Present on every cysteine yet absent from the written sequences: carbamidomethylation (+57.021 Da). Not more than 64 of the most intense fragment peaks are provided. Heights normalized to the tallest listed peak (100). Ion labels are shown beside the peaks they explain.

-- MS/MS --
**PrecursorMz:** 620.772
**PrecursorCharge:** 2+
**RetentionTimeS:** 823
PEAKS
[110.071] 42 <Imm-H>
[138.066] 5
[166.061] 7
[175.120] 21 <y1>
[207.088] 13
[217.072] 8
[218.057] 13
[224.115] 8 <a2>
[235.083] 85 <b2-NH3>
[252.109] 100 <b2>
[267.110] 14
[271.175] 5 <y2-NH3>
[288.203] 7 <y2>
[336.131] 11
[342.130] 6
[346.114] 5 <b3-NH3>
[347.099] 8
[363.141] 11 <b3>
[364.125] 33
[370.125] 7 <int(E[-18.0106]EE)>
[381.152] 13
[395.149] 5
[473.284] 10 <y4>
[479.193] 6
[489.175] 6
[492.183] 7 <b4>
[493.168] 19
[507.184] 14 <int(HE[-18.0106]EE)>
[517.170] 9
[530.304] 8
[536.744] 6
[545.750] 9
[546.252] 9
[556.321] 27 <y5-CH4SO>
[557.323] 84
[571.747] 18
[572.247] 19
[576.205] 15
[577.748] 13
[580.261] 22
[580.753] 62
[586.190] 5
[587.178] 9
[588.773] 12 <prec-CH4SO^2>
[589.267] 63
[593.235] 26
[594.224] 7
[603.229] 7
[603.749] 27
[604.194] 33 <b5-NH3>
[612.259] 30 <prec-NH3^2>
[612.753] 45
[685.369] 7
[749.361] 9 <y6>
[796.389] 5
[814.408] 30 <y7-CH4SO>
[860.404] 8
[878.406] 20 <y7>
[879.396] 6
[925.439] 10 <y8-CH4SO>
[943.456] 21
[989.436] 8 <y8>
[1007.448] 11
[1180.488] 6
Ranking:
* NHE[-18.0106]EEM[+15.9949]NALR (0.60)
* NHEE[-18.0106]EM[+15.9949]NALR (0.30)
Neutral mass: 1239.529 Da

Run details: Origin (species): Homo sapiens. Recorded for this sample: material: skin. The peptides come from proteins digested with trypsin. Instrument: Orbitrap Exploris 480, HCD.